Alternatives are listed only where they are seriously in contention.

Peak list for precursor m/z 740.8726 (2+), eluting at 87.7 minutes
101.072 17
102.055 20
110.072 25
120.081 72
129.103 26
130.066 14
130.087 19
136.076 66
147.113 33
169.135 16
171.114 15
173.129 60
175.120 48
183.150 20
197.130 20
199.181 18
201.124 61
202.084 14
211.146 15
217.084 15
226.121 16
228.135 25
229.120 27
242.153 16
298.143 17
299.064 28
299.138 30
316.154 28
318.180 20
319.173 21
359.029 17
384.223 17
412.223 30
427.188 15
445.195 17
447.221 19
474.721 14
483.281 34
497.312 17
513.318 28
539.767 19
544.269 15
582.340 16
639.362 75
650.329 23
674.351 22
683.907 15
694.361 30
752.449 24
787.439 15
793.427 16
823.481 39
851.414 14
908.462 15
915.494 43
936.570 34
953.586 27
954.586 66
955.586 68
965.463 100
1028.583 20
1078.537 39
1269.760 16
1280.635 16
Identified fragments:
y9: 965.463
immonium F: 120.081
b2: 201.124
a2: 173.129
y1: 175.120
y10: 1078.537
y6: 694.361
b3: 316.154
y3: 319.173
b3-18: 298.143
y7: 793.427
y12: 1280.635
y8: 908.462
y9-17^2: 474.721
Peptide: SLDSLGDVFLDSGR, very strong, 99%
Modifications: none; Elemental formula: C63H101N17O24; Calculated monoisotopic mass: 1479.7205 Da; Precursor error: +6.8 ppm; Protein match: Nuclear mitotic apparatus protein 1 (NUMA1, Q14980); Neutral mass: 1479.731 Da

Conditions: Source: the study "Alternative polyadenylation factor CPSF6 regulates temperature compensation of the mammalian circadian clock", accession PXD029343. The sample under study is from Homo sapiens. Cells lysed in 4% SDS, reduced/alkylated, acetone-precipitated, LysC/trypsin digested, SDB-RPS StageTip cleanup; 120-min gradient on 50-cm C18 column, nanoLC 1200 coupled to Q Exactive HF-X, data-dependent top-15, label-free quantification. Experimental condition: strain: U-2 OS; material: cells. Proteins were subjected to digestion with trypsin. The technique used to fragment the peptides was HCD.